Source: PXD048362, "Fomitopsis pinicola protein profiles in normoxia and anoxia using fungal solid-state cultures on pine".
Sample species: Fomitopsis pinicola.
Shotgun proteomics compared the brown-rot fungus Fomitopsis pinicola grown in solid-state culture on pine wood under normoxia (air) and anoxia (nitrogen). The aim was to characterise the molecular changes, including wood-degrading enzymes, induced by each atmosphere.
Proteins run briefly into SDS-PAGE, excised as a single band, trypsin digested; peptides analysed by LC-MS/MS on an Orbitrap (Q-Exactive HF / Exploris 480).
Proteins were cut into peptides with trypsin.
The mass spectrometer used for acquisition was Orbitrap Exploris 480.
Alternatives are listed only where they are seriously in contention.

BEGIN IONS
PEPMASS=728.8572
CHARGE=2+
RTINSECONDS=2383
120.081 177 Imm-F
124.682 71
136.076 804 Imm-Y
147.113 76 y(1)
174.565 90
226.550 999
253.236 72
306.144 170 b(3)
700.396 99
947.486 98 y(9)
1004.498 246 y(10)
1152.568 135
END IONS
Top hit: AAYFGNQDGSVTVK
Conf.: 0.90
Could also be: none
Calculated mass: 1455.6994 Da; Precursor mass error: +0.3 ppm; Matched intensity: 52%; Precursor neutral mass: 1455.700 Da